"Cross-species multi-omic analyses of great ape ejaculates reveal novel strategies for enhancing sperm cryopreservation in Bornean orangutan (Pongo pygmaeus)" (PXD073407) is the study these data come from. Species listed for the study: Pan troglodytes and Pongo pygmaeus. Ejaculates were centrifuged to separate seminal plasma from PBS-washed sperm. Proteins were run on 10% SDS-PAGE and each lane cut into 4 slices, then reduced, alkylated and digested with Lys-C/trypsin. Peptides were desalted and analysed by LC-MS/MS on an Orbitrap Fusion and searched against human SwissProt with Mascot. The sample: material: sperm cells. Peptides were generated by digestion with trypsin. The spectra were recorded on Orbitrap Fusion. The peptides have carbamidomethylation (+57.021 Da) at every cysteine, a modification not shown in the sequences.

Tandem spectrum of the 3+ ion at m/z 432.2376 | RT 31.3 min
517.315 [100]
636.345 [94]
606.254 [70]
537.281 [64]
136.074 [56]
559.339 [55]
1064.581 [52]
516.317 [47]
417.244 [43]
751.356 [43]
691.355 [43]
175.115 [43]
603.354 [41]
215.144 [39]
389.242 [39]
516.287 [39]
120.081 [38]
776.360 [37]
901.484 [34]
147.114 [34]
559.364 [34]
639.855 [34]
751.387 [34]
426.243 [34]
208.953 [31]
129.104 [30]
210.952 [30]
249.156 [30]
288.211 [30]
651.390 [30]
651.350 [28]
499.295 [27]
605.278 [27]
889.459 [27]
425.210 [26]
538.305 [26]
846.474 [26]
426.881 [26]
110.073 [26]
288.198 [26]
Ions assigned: 110.073 [imm(H)] | 147.114 [y1] | 389.242 [y3] | 426.243 [precursor-H2O^3] | 559.339 [y5] | 605.278 [b5-H2O] | 606.254 [b5-NH3] | 776.360 [b7-NH3] | 889.459 [b8-NH3]
Proposed sequence: QLEHDIGIIEK
Probability: 0.90
Modifications: none | Explained intensity: 22% | Backbone bonds with an ion: 3 of 10 | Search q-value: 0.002 | Observed mass: 1293.691 Da | Order not fixed by the main ion series: Q1-I6, G7-I8, I9-E10